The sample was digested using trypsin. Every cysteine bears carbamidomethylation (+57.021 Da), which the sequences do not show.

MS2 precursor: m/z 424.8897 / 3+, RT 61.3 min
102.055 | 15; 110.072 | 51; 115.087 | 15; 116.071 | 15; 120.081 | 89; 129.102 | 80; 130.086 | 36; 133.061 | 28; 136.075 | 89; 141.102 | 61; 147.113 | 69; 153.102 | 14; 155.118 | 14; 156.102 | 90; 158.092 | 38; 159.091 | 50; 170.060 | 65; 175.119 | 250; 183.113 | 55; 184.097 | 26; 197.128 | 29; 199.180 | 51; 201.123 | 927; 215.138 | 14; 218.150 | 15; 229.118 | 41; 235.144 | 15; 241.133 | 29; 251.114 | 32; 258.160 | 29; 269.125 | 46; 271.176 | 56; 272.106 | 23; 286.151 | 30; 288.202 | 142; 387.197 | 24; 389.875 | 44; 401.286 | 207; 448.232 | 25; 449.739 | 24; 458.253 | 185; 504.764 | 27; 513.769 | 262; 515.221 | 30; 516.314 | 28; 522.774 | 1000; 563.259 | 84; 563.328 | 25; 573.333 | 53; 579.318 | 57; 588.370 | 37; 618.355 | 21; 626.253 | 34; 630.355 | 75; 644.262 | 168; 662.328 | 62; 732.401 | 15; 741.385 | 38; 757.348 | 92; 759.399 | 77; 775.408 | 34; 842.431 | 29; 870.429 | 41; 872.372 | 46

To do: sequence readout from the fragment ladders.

Precursor: m/z 424.8897; charge: 3+; neutral mass: 1271.647 Da.

In the y series, reading runs from the C-terminus and begins at water plus a proton (19.018):
y1 175.119: +156.101 = R
y2 288.202: +113.083 = L/I
y3 401.286: +113.084 = L/I
y4 516.314: +115.028 = D
y5 573.333: +57.019 = G
y6 630.355: +57.022 = G
y7 759.399: +129.044 = E
From the final y ion to the full peptide (MH+): 513.26 = unidentified residues

b series, N-terminal residue first, counted from a proton (1.007):
b2 229.118: +228.111 = tentatively D + L/I, or E + V, or M + P, order unknown
b? 757.348: +528.230 = unidentified residues
b? 872.372: +115.024 = D
Final b -> MH+ less water: 382.27 = unidentified residues

b 229.118 plus y 759.399 differs from the neutral mass plus two protons by 285.14 = tentatively E + R, or V + W, order unknown

Partial sequence: [228.111 Da][285.14 Da]EGGDLLR. I and L are not distinguished.

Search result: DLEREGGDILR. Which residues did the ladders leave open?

228.111: DL, 228.111 by calculation
285.14: ER, 285.144 by calculation
Peptide mass: 1271.647 Da (calculated).

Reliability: confident
Fragment matches:
* 102.055 = Imm-E
* 158.092 = y1-17
* 175.119 = y1
* 201.123 = a2
* 229.118 = b2
* 271.176 = y2-17
* 286.151 = internal ER
* 288.202 = y2
* 401.286 = y3
* 449.739 = y8-17^2
* 458.253 = y8^2
* 513.769 = y9-18^2
* 516.314 = y4
* 522.774 = y9^2
* 573.333 = y5
* 579.318 = y10^2
* 630.355 = y6
* 741.385 = y7-18
* 757.348 = b7
* 759.399 = y7
* 872.372 = b8